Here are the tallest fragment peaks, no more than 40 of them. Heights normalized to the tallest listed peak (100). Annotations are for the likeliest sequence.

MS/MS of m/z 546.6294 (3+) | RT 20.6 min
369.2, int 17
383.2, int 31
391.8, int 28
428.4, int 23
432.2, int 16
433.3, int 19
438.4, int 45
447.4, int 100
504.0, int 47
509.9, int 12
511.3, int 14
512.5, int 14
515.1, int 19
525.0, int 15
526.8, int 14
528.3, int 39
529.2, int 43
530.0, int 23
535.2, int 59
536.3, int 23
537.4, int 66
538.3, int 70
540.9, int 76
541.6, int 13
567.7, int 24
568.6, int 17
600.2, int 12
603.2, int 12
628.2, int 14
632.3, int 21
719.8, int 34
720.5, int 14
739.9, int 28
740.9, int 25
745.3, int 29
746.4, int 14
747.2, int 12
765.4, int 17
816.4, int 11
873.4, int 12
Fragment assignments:
433.3  y4
632.3  y6 +QA
745.3  y7 +L
873.4  y8 +Q
628.2  b6
765.4  b7 +H
383.2  b7^2+
447.4  b8^2+ +Q
567.7  b10^2+ +LQ
603.2  b11^2+ +A
438.4  b8-18^2+
504.0  b9^2+ or y5
540.9  precursor-18^3+
Proposed peptide: RAEALSHQLQATQGK
Confidence: 99%
Elemental formula: C68H116N24O23 | Theoretical neutral mass: 1636.8645 Da | Share of listed intensity explained: 40% | Bonds covered: 6 of 14 | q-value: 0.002 | Observed mass: 1636.866 Da | Order not shown by the fragments: R1-S6, T12-K15

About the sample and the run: Proteins were subjected to digestion with trypsin. Method used for fragmentation: CID. Low-resolution MS/MS; allow 0.5 m/z on fragment masses.